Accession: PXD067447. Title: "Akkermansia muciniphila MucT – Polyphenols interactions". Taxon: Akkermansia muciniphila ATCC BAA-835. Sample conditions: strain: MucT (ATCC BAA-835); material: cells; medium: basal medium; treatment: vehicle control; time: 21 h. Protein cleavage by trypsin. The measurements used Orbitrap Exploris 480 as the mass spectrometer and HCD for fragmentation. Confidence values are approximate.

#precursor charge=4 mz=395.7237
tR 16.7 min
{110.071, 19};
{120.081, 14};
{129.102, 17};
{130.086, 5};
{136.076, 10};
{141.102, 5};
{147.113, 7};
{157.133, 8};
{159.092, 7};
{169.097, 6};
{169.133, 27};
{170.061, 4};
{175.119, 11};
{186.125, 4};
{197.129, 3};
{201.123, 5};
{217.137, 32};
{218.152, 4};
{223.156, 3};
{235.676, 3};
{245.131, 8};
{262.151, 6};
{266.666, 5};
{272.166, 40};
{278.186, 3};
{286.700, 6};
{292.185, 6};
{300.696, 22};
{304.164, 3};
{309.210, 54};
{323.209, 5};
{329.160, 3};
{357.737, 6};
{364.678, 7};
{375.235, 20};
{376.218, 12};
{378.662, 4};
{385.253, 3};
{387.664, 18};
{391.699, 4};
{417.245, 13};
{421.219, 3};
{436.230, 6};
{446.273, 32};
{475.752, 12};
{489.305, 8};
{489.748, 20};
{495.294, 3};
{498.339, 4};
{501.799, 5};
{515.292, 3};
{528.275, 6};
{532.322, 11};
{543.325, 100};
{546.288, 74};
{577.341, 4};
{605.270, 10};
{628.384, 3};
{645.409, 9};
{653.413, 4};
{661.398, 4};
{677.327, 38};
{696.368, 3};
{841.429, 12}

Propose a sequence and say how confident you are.
GRDVYHIHIISAAK
How sure: almost certain, 99%
Runners-up: none

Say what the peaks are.
110.07 imm. H
129.10 y1-H2O
130.09 y1-NH3
136.08 imm. Y
147.11 y1
201.12 y2-NH3
218.15 y2
272.17 y3-NH3
329.16 b3
364.68 b6^2+
376.22 y4
421.22 b7^2+
489.31 y5
489.75 b8^2+
495.29 y9^2+
546.29 b9^2+
841.43 b7

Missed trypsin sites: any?
Number missed: 1, directly after R2.

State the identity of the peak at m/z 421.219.
Assignment for m/z 421.219: b7^2+, i.e. the first 7 residues (GRDVYHI), charge 2+.